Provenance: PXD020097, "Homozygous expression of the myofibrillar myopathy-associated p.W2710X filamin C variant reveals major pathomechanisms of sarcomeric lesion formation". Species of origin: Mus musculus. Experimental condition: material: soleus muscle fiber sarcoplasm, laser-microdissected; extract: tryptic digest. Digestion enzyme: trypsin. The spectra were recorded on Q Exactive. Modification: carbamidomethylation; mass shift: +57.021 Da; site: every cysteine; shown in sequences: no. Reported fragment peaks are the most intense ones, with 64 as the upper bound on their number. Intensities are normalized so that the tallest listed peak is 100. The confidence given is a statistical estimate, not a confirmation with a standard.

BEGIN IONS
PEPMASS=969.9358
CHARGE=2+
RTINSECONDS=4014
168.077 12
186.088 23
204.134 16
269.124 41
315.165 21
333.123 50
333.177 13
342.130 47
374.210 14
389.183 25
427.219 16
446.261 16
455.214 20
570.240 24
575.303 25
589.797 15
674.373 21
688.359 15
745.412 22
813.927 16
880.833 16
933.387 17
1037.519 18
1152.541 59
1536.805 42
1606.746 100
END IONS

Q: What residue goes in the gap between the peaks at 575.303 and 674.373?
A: The observed gap, 99.070, agrees with the residue mass of valine (V), 99.068.

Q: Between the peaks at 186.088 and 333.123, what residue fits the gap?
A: The spacing comes out at 147.035. That corresponds to methionine (M) with oxidation, residue mass 147.035.

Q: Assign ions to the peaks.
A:
168.077 → b2-H2O+
186.088 → b2+
204.134 → y2+
269.124 → b3-CH4SO+
315.165 → y3-H2O+
333.123 → b3+
333.177 → y3+
342.130 → internal-PED
446.261 → y4+
455.214 → internal-PEDI
570.240 → internal-PEDID
575.303 → y5+
674.373 → y6+
745.412 → y7+
1037.519 → y9+
1152.541 → y10+
1606.746 → y14+

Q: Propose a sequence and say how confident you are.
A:
  NAM[+15.9949]PEDIDEYAVEIEGK	near certain, 99%

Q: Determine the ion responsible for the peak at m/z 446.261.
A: The peak at m/z 446.261 comes from y4+, that is, the last 4 residues (IEGK), charge 1+.

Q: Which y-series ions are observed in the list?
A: y2, y3, y4, y5, y6, y7, y9, y10 and y14.

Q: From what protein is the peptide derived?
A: Titin (Ttn, A2ASS6), residues 13157 to 13173.

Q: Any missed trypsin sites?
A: Missed sites: 0.